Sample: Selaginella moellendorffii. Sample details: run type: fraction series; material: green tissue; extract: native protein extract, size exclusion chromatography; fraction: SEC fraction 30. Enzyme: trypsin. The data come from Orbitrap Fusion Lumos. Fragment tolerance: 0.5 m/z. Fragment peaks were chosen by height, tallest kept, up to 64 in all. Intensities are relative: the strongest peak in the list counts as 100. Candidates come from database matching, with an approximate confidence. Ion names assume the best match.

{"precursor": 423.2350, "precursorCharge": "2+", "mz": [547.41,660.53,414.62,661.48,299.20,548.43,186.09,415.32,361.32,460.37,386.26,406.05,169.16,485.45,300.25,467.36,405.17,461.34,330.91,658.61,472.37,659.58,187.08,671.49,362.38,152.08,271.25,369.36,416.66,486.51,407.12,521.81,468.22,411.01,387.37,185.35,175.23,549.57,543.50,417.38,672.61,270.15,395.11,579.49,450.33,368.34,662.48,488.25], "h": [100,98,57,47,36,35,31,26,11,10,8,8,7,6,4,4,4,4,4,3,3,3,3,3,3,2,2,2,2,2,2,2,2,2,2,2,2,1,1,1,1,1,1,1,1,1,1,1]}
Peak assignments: 361.32: y2; 460.37: y3; 547.41: y4; 660.53: y5; 330.91: y5^2+; 186.09: b2; 299.20: b3; 386.26: b4; 485.45: b5; 671.49: b6; 169.16: b2-NH3; 369.36: b4-NH3; 467.36: b5-H2O; 271.25: a3; 414.62: parent-H2O^2+; 362.38: y2 M+1; 387.37: b4 M+1; 461.34: y3 M+1; 468.22: b5-H2O M+1; 486.51: b5 M+1; 548.43: y4 M+1; 661.48: y5 M+1; 672.61: b6 M+1
Peptide call: GQISVWR [firm, 99%]
Modified residues: none
Formula: C38H60N12O10
Monoisotopic mass: 844.4555 Da
Error: -0.1 ppm
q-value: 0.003
Neutral mass: 844.455 Da
Order not fixed by the main ion series: G1-Q2